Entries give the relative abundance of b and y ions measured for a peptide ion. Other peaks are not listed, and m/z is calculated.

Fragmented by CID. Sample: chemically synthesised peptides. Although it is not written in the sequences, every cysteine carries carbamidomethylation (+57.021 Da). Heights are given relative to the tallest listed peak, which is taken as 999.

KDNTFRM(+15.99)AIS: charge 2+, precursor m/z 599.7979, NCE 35
219.134 10 y2
244.129 50 b2
358.172 50 b3
381.698 10 b6(2+)
455.216 40 b7(2+)
459.220 50 b4
490.735 200 b8(2+)
547.277 999 b9(2+)
593.308 60 y5
740.376 50 y6
762.389 40 b6
841.424 170 y7
955.467 110 y8
980.462 30 b8
1070.494 210 y9

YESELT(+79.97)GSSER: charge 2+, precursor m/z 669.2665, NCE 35
293.113 480 b2
304.162 30 y2
380.145 90 b3
391.194 220 y3
415.176 20 y7(2+)
478.226 120 y4
509.188 110 b4
523.214 210 y9(2+)
535.247 480 y5
587.735 30 y10(2+)
622.272 130 b5
716.261 330 y6
803.286 20 b6
829.345 330 y7
860.307 40 b7
947.339 230 b8
958.388 60 y8
1045.420 999 y9
1163.414 20 b10
1174.462 10 y10

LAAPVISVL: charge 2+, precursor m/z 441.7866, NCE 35
132.102 60 y1
185.128 20 b2
231.170 50 y2
256.166 30 b3
318.202 480 y3
353.218 20 b4
431.286 90 y4
452.287 90 b5
565.371 999 b6
627.408 50 y6
652.403 80 b7
751.471 430 b8
769.482 10 y8

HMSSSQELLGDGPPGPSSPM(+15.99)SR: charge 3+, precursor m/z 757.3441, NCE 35
340.655 21 y6(2+)
356.139 42 b3
389.182 62 y7(2+)
394.156 42 b7(2+)
409.186 21 y3
443.171 21 b4
450.698 62 b8(2+)
466.219 21 y9(2+)
506.239 291 y4
507.240 187 b9(2+)
514.745 999 y10(2+)
530.203 62 b5
535.750 83 b10(2+)
543.256 375 y11(2+)
593.271 229 y5
600.769 62 y12(2+)
621.775 270 b12(2+)
629.280 395 y13(2+)
658.261 104 b6
670.301 208 b13(2+)
680.303 42 y6
685.822 187 y14(2+)
718.827 83 b14(2+)
742.364 146 y15(2+)
747.338 187 b15(2+)
777.356 312 y7
787.304 104 b7
795.865 21 b16(2+)
806.885 42 y16(2+)
834.377 83 y8
839.380 166 b17(2+)
882.896 208 b18(2+)
900.388 250 b8
914.431 62 y18(2+)
931.430 229 y9
957.947 42 y19(2+)
1001.463 62 y20(2+)
1004.941 125 b20(2+)
1013.472 603 b9
1028.483 187 y10
1048.457 83 b21(2+)
1066.983 42 y21(2+)
1070.494 83 b10
1085.504 125 y11
1185.521 208 b11
1200.531 42 y12
1242.542 395 b12
1257.553 104 y13